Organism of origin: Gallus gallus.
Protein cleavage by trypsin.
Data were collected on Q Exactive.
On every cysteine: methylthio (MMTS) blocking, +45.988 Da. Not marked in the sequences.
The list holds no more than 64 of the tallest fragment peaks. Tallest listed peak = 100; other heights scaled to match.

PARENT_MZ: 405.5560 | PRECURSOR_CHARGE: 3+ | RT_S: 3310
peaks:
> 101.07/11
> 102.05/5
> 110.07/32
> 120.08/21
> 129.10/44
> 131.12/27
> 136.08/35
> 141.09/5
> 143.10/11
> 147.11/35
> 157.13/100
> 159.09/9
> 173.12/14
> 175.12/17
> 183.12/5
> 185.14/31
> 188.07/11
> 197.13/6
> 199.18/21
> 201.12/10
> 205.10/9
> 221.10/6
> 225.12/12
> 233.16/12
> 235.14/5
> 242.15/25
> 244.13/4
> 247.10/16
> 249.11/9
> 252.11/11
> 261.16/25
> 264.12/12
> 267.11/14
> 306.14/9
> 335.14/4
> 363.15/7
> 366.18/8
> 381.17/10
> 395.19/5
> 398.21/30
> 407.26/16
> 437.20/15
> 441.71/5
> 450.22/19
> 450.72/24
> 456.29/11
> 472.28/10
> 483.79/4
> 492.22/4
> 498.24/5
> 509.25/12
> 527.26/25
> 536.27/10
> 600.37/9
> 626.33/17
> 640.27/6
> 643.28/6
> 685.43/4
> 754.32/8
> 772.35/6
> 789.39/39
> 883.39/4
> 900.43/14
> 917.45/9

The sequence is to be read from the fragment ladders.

For the precursor at m/z 405.5560 in charge state 3+, the neutral mass is 1213.646 Da.

y ladder, read from the C-terminal end, beginning with water plus a proton (19.018):
y1 147.11: +128.09 = K
y2 261.16: +114.05 = N
y3 398.21: +137.05 = H
y4 527.26: +129.05 = E
y5 626.33: +99.07 = V
y6 789.39: +163.06 = Y
y7 917.45: +128.06 = Q
Last y -> MH+ (whole peptide): 297.20 = an unresolved gap

What the steps support is <gap 297.20>QYVEHNK; they leave the rest open.

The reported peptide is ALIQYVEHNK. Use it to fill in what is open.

ALI accounts for the 297.20 gap (calc. 297.205).
Whole peptide: calculated 1213.646 Da, measured 1213.646.

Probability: 99%
Interpreted peaks: a2 157.13; y6 789.39; y1 147.11; Imm-Y 136.08; Imm-H 110.07; y3 398.21; y2 261.16; y4 527.26; int. IQ 242.15; y7-NH3(2+) 450.72; y7-H2O(2+) 450.22; y5 626.33; int. EH 267.11; y7-NH3 900.43; y4-H2O 509.25; int. HN 252.11; Imm-Q 101.07; y7 917.45; int. VEH 366.18; y2-NH3 244.13